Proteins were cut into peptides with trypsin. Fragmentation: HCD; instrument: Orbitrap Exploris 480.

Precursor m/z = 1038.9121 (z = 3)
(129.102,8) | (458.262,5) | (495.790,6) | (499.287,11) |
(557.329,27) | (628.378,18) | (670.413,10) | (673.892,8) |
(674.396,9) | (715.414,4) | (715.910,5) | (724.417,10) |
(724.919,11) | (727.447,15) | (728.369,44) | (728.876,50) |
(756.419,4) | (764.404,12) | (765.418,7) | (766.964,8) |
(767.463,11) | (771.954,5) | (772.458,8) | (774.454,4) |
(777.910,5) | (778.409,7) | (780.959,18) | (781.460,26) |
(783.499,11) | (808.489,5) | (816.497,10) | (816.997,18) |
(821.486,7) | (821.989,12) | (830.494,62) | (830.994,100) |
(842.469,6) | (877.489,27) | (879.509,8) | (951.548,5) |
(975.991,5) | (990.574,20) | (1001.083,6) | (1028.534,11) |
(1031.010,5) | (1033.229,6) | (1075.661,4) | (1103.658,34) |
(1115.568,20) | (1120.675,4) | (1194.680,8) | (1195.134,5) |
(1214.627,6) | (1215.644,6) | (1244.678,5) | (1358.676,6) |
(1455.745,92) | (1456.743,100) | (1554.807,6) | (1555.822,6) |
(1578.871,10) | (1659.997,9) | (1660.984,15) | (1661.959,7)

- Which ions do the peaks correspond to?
  458.262 -> int(LKDT); 495.790 -> b_8^2+; 628.378 -> y_6; 673.892 -> b_11^2+; 674.396 -> b_11^2+ 13C; 715.414 -> b_12-H2O^2+; 715.910 -> b_12-NH3^2+; 724.417 -> b_12^2+; 724.919 -> b_12^2+ 13C; 727.447 -> y_7; 728.369 -> y_15^2+; 728.876 -> y_15^2+ 13C; 764.404 -> b_6; 771.954 -> b_13-H2O^2+; 772.458 -> b_13-H2O^2+ 13C; 777.910 -> y_16^2+; 778.409 -> y_16^2+ 13C; 780.959 -> b_13^2+; 781.460 -> b_13^2+ 13C; 821.486 -> b_14-H2O^2+; 821.989 -> b_14-H2O^2+ 13C; 830.494 -> b_14^2+; 830.994 -> b_14^2+ 13C; 842.469 -> y_8; 877.489 -> b_7; 990.574 -> b_8; 1028.534 -> y_10; 1033.229 -> parent-NH3^3+; 1075.661 -> a_9; 1103.658 -> b_9; 1115.568 -> y_11; 1214.627 -> y_12; 1455.745 -> y_15; 1456.743 -> y_15 13C; 1554.807 -> y_16; 1555.822 -> y_16 13C

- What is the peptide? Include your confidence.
  #1 IEDRHLILLKDTLVPGSVSGEDVPLTAAR: 99%